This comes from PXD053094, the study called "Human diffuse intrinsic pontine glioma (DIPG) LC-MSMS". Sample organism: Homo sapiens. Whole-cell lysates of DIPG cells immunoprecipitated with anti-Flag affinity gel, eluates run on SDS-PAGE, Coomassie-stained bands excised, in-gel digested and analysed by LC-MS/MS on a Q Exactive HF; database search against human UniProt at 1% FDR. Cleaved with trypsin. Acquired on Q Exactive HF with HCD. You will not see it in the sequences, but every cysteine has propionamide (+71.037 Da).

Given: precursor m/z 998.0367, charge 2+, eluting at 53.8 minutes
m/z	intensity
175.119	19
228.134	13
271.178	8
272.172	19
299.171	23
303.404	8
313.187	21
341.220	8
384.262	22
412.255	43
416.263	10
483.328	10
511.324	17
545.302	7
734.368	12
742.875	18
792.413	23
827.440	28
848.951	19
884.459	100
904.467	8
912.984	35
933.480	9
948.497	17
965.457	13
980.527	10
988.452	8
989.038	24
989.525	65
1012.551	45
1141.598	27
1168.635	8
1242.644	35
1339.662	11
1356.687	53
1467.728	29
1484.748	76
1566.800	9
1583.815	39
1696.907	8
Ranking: {"VAGALVQNTEKGPNAEQLR": "99%"}
PTMs: none
Elemental formula: C84H143N27O29
Theoretical neutral mass: 1994.0545 Da
Share of listed intensity explained: 93%
Bonds covered: 15 of 18
Source protein: Serine/threonine-protein phosphatase 6 regulatory subunit 1 (PPP6R1, Q9UPN7)
Protein positions: 470-488
Taxon: Homo sapiens
Stretches of unproven order: P13-A15, Q17-L18
Peak assignments:
mz,ion
884.459,y8
1484.748,y13
989.525,precursor-NH3++
1356.687,y12
1012.551,y9
412.255,b5
1583.815,y14
912.984,y17++
1242.644,y11
1467.728,y13-NH3
827.440,y7
1141.598,y10
989.038,precursor-H2O++
792.413,y14++
299.171,b4
384.262,a5
313.187,internal AGAL
175.119,y1
848.951,y15++
742.875,y13++
948.497,y18++
511.324,b6
228.134,b3
734.368,y13-NH3++
1339.662,y12-NH3
416.263,y3
483.328,a6
1566.800,y14-NH3
271.178,y2-NH3
1168.635,b12
341.220,internal LVQ
1696.907,y15
904.467,y17-NH3++
545.302,y4